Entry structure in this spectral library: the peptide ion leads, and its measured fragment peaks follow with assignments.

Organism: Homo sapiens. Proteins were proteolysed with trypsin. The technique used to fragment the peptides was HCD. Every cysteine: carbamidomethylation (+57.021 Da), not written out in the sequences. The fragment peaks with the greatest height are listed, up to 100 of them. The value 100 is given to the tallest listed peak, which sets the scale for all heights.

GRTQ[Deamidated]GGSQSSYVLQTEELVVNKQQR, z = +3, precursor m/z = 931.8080
101.071		21 <immonium Q>
110.072		8
126.055		5
129.102		14
136.076		36 <immonium Y>
138.055		11
147.113		4
175.118		16 <y1>
198.087		4
204.087		9
212.103		3
213.159		5 <int VL>
231.098		8 <int TQ[Deamidated]>
242.150		14 <int LQ>
303.178		11 <y2>
360.141		10 <int TEE>
431.235		23 <y3>
436.261		12 <y7 2+>
444.222		4 <b4>
456.204		5
465.208		5 <b10-H2O 2+>
473.227		4 <int TEEL>
492.799		5 <y8 2+>
538.233		5
546.746		12 <b11-H2O 2+>
547.241		15 <b11-NH3 2+>
555.748		14 <b11 2+>
557.324		4 <y9 2+>
559.333		19 <y4>
587.264		4
591.282		12
596.276		15 <b12-H2O 2+>
605.278		22 <b12 2+>
608.335		12
621.847		5 <y10 2+>
652.816		4 <b13-H2O 2+>
656.354		4 <y5-NH3>
661.824		10 <b13 2+>
672.372		10 <y11 2+>
673.374		50 <y5>
675.354		3
725.851		11 <b14 2+>
727.884		10 <y12-NH3 2+>
755.423		4 <y6-NH3>
767.377		4 <b15-H2O 2+>
767.868		5 <b15-NH3 2+>
772.444		60 <y6>
774.438		5
776.371		9 <b15 2+>
778.926		4
792.933		5 <y13 2+>
811.744		4
812.397		5
830.902		13
831.881		4 <b16-H2O 2+>
840.903		4 <b16 2+>
860.395		4 <b9>
871.510		40 <y7>
896.414		9 <b17-H2O 2+>
896.898		4 <b17-NH3 2+>
900.459		4
905.416		13 <b17 2+>
905.913		17 <b17 2+ 13C>
920.137		4
920.464		9
922.495		11
923.419		100
924.408		23
925.806		17 <p-H2O 3+>
926.139		36 <p-NH3 3+>
929.414		5 <b10-H2O>
933.446		25
947.423		12 <b10>
952.963		4 <b18-H2O 2+>
953.479		4
984.591		30 <y8>
997.524		4
1059.544		5
1109.501		11
1110.484		29 <b11>
1113.640		31 <y9>
1146.550		4
1176.602		4
1181.550		11 <a12>
1208.557		10
1209.552		47 <b12>
1242.691		26 <y10>
1275.655		4
1321.646		4
1322.628		29 <b13>
1343.728		34 <y11>
1344.708		22
1375.671		4
1450.686		17 <b14>
1454.757		3 <y12-NH3>
1455.741		5
1471.772		11 <y12>
1472.781		18 <y12 13C>
1584.871		5 <y13>
2008.169		4
ID confidence: fairly confident
Also possible: GRTQGGSQ[Deamidated]SSYVLQTEELVVNKQQR - doubtful

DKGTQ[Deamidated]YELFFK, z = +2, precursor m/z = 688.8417
110.071		5
110.857		1
120.074		2
120.081		40 <immonium F>
126.496		1
127.087		8
129.103		92 <y1-H2O>
130.087		18 <y1-NH3>
136.076		33 <immonium Y>
138.055		2
139.086		3
141.102		6
143.118		2
147.113		26 <y1>
157.132		2
169.098		9
173.128		4
175.090		4
175.119		11
183.113		2
184.108		4
187.071		2
189.998		2
198.124		14
201.122		3
209.092		34
212.102		2
214.119		2
216.098		2
217.081		2
226.119		100 <b2-H2O>
227.102		5 <b2-NH3>
229.815		2
240.135		2
244.130		46 <b2>
249.122		2
266.112		3
270.108		3
276.169		6 <y2-H2O>
283.141		13 <b3-H2O>
294.182		42 <y2>
301.152		6 <b3>
315.041		4
339.203		3
374.214		11
384.189		4 <b4-H2O>
402.199		5 <b4>
441.252		26 <y3>
451.270		3
480.212		3
489.239		4
495.225		3
513.231		5 <b5-H2O>
519.269		3
531.239		5 <b5>
540.763		3
554.334		24 <y4>
603.286		23
631.829		4
632.354		3
679.835		11 <p-H2O 2+>
680.337		11 <p-H2O 2+ 13C>
683.377		10 <y5>
692.331		5
750.356		17
760.414		16
813.889		3
822.358		6
841.385		3
846.436		23 <y6>
905.698		3
913.413		5
936.434		11 <b8>
957.475		5 <y7-H2O>
975.484		18 <y7>
1076.535		19 <y8>
1083.506		14 <b9>
1115.535		10 <y9-H2O>
1118.593		4
1132.574		4
1133.553		92 <y9>
1136.585		4
1230.576		4 <b10>
1231.562		6
ID confidence: confident

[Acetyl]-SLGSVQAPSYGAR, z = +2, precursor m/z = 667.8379
110.071		12
120.081		33
129.102		14
130.087		11
132.800		4
136.076		11 <immonium Y>
145.061		6
147.113		11
155.082		6
158.093		7 <y1-NH3>
169.134		11
171.113		5
173.093		4
173.129		5
175.119		34 <y1>
183.149		6
185.092		6
187.108		6
197.129		64
215.139		50 <a2>
218.151		5
223.541		4
225.124		65 <b2-H2O>
226.119		9
227.104		5
228.135		10
233.165		32
240.135		7 <int LGS-H2O>
243.135		13 <b2>
246.157		6 <y2>
249.124		8
251.104		9
258.146		10 <int LGS>
259.108		6
261.160		19
266.151		5
268.131		4
269.126		5
272.161		5 <a3>
276.157		6
277.120		11
279.098		10
282.145		36 <b3-H2O>
290.172		7
300.156		6 <b3>
302.173		4
303.180		7 <y3>
323.172		5
324.170		6
341.184		9
342.132		7
351.167		57
354.204		8
369.177		33 <b4-H2O>
379.236		9
387.191		10 <b4>
389.313		4
390.205		6
408.194		11
422.241		5
449.219		6 <y4-NH3>
450.235		17
468.251		7 <b5-H2O>
473.247		45
476.221		4
486.299		7
500.316		26
517.270		6
553.283		7 <y5>
560.323		4
571.263		4
632.331		5
633.314		9
650.260		7
650.286		17
650.340		100
704.352		5
719.407		5
721.318		18
721.383		76
814.400		9
815.321		9
815.399		28
831.435		7
832.345		7
832.427		16
848.528		9
849.321		10
849.369		27
849.450		75
886.486		5
913.555		5
948.432		11
948.529		20
957.543		6
1035.565		8
1074.579		5
1075.573		6
1092.474		23
1092.596		39
ID confidence: confident